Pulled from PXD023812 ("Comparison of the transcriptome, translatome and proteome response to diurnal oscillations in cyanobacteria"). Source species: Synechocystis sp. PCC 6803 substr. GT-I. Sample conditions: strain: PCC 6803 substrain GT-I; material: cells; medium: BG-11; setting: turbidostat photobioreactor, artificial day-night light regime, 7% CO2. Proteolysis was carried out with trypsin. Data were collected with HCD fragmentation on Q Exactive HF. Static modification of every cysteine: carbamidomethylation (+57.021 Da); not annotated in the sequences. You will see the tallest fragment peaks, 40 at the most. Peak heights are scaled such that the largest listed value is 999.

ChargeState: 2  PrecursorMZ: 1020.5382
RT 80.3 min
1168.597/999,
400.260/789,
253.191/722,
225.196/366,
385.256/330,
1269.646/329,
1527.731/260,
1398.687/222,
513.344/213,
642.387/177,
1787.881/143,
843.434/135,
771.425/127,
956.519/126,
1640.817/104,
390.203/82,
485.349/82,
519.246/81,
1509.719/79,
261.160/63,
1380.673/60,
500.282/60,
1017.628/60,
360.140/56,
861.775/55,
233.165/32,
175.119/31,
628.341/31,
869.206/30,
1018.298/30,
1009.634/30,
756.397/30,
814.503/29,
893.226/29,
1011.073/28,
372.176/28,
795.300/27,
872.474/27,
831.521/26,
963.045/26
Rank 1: [Delta:H(2)C(2)]-ILFLEETPDLSQQDPIR
Confidence: highly likely
Mods: an acetaldehyde adduct on the N-terminus
Calculated mass: 2039.0575 Da
Error: +2.1 ppm
Matched intensity: 94%
Bonds covered: 13 of 16
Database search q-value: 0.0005
Species: Synechocystis sp.
Precursor neutral mass: 2039.062 Da
Stretches of unproven order: I1-L2, P8-D9, P15-I16
Assignments:
175.119: y1
225.196: a2
233.165: int(LF-CO)
253.191: b2
261.160: int(LF)
360.140: int(EET)
372.176: int(LEE)
385.256: y3
390.203: int(FLE)
400.260: b3
485.349: a4
500.282: y4
513.344: b4
519.246: int(FLEE)
628.341: y5
642.387: b5
756.397: y6
771.425: b6
843.434: y7
872.474: b7
956.519: y8
1168.597: y10
1269.646: y11
1380.673: y12-H2O
1398.687: y12
1509.719: y13-H2O
1527.731: y13
1640.817: y14
1787.881: y15